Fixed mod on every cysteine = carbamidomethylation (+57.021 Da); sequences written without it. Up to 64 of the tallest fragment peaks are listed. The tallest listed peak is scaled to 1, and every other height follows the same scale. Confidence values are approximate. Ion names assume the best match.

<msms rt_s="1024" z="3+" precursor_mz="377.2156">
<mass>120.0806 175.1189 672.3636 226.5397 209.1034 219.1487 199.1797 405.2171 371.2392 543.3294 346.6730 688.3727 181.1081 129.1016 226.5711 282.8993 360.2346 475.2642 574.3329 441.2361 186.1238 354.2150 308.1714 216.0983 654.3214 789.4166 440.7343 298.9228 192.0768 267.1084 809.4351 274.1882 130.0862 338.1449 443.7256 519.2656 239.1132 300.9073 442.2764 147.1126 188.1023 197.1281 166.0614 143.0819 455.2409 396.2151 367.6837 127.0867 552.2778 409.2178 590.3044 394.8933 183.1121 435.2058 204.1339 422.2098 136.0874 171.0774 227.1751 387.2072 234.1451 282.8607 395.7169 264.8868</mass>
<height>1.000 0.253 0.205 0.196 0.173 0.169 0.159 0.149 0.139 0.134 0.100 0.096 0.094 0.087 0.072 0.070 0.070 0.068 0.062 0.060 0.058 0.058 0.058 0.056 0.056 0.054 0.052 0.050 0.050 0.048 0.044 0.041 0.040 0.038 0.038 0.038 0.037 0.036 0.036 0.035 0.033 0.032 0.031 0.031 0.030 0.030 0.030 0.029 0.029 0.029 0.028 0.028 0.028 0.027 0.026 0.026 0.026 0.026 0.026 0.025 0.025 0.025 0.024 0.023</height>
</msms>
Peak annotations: y1 +R = 175.1189 | y3 +GK = 360.2346 | y4 +D = 475.2642 | y5 +V = 574.3329 | y6 +N = 688.3727 | y7 +T = 789.4166 | b2 +LL = 227.1751 | y8-17^2 = 443.7256 | a2 = 199.1797
Assignment: LLNTNVDGKR
Match probability: 99%
Molecular formula: C47H84N16O16
Theoretical neutral mass: 1128.6251 Da
Precursor error: -0.1 ppm
Share of listed intensity explained: 17%
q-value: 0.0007
Neutral mass: 1128.625 Da
Stretches of unproven order: G8-K9
Another precursor seems to contribute: FVAHETAPVR, charge 3, m/z 376.21; its peaks: y2 = 274.1882 | y3 = 371.2392 | y4 = 442.2764 | b4 = 455.2409 | y6 = 672.3636

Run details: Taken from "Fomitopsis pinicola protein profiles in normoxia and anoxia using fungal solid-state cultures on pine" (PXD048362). The origin of the sample is Fomitopsis pinicola. The protease here was trypsin. Acquired on Orbitrap Exploris 480.